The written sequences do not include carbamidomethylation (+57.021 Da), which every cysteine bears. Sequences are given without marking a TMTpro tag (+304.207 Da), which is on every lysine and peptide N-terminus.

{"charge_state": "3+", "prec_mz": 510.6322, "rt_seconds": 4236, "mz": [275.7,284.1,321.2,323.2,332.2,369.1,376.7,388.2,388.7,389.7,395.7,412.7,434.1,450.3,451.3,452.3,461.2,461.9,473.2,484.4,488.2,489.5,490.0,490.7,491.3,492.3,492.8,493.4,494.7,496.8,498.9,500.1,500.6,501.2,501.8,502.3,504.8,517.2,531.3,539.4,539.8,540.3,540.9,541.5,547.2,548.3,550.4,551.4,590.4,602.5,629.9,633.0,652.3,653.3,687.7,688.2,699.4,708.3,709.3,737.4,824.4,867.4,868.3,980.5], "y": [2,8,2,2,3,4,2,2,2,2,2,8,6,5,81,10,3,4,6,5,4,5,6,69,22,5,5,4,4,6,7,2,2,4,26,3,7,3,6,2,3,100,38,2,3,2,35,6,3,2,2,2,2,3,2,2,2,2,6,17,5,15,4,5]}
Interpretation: DFGGADLVK
Est. probability: 0.98
Modified residues: only the fixed ones | Bonds covered: 4 of 8 | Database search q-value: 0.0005 | Protein match: Putative secreted protein (KY5_2393, A0A291Q6R1) | Position in protein: 376-384 | Precursor neutral mass: 1528.875 Da
Fragment annotation: y_1 at 451.3, y_2 at 550.4, b_2 2+ at 284.1, b_6 at 867.4, b_7 at 980.5, b_7 2+ at 490.7, b_8 2+ at 540.3, y_1 iso1 at 452.3, y_2 iso1 at 551.4, b_6 iso1 at 868.3

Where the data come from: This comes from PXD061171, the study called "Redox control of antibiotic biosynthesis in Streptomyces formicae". Biological source: Streptomyces formicae. Sample conditions: material: whole-cell biomass; medium: SFM agar; time: 5 days growth. The peptides come from proteins digested with trypsin. Recorded with CID fragmentation (instrument: Orbitrap Eclipse). Fragment tolerance: 0.5 m/z.